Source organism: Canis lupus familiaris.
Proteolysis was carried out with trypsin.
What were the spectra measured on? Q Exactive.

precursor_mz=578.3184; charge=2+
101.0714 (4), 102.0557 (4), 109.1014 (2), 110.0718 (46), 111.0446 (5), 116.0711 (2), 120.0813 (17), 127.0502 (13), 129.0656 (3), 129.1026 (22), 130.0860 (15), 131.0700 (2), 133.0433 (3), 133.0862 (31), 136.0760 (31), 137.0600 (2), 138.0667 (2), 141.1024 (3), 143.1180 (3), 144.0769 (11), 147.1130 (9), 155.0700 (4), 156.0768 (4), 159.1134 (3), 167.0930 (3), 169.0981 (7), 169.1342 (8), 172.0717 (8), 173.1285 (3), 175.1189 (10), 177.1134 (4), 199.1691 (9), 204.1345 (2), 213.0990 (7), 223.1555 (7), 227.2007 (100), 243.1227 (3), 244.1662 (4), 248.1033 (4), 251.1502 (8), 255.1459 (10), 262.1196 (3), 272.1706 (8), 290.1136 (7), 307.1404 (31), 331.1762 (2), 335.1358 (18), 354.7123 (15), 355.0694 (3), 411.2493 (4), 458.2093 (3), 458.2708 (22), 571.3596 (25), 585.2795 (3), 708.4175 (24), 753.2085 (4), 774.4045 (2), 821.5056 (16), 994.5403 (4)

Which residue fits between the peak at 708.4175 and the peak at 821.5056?
A residue mass of 113.0841, that of leucine or isoleucine (L/I), matches the observed gap of 113.0881.

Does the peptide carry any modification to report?
Yes - carbamidomethylation on the N-terminus.

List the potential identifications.
[Carbamidomethyl]-NYLHLSVPR
Certainty: 90%

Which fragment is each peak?
y1 = 175.1189, y2 = 272.1706, y4 = 458.2708, y5 = 571.3596, y6 = 708.4175, y6++ = 354.7123, y7 = 821.5056, y7++ = 411.2493, b1 = 172.0717, b2 = 335.1358, b4 = 585.2795, y2-NH3 = 255.1459, a1 = 144.0769, a2 = 307.1404, int LH-CO = 223.1555, int LH = 251.1502, H immonium = 110.0718, Y immonium = 136.0760